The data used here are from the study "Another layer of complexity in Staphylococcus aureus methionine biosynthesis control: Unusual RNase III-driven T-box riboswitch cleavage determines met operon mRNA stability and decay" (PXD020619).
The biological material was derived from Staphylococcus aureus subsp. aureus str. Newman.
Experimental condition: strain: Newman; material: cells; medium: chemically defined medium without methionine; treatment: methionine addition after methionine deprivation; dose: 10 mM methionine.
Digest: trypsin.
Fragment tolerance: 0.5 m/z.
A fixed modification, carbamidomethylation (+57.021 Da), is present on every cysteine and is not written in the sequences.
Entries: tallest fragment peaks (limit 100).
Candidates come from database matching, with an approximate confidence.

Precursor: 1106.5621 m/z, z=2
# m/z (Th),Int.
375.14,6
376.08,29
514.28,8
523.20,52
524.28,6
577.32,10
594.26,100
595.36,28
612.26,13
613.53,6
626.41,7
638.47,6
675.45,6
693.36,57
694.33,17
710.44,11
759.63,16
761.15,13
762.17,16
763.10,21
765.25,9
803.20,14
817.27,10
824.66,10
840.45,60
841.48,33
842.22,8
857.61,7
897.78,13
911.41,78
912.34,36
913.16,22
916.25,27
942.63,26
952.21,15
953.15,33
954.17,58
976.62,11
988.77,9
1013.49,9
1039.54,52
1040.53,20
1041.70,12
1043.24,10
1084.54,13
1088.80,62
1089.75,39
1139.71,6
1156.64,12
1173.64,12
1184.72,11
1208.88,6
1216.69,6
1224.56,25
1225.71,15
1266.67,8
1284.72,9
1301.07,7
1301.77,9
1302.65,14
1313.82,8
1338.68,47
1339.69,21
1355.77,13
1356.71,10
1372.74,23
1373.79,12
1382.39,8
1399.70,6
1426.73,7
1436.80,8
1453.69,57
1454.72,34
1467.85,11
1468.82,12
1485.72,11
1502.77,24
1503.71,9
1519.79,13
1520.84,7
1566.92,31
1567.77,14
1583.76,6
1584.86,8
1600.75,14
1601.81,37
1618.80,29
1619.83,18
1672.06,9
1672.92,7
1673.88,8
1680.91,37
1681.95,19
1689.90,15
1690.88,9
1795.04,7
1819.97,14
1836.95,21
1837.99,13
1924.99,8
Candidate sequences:
1) FLASLNLDNNAQAFVAFSNR, confident
Mods: none
Formula: C99H150N28O30
Calculated monoisotopic mass: 2211.1073 Da
Precursor mass error: +1.1 ppm
Share of listed intensity explained: 63%
Cleavages seen: 13 of 19
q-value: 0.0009
From protein: Putative dipeptidase SAV1751 (SAV1751, Q7A2R1)
Location: 286-305
Species: Staphylococcus aureus
Measured neutral mass: 2211.110 Da
Order not fixed by the main ion series: F1-L2, A3-L5, N10-A11, S18-R20
Identified fragments:
594.26	y5
911.41	y8
840.45	y7
1453.69	y13
693.36	y6
523.20	y4
1039.54	y9
1338.68	y12
1680.91	y15
1601.81	b15-NH3
912.34	y8 isotope
1454.72	y13 isotope
841.48	y7 isotope
1566.92	y14
1618.80	b15
376.08	y3
595.36	y5 isotope
1224.56	y11
1502.77	b14-NH3
1372.74	b13
1339.69	y12 isotope
1836.95	b17
1040.53	y9 isotope
1681.95	y15 isotope
1619.83	b15 isotope
694.33	y6 isotope
1689.90	b16
1225.71	y11 isotope
1819.97	b17-NH3
1600.75	b15-H2O
1567.77	y14 isotope
1084.54	b10-H2O
1519.79	b14
1837.99	b17 isotope
1373.79	b13 isotope
1156.64	b11-NH3
1173.64	b11
976.62	y18++
577.32	y5-NH3
1690.88	b16 isotope
1503.71	b14-NH3 isotope
1301.77	b12
514.28	b5-H2O
857.61	b8-NH3
1520.84	b14 isotope
524.28	y4 isotope
675.45	y6-H2O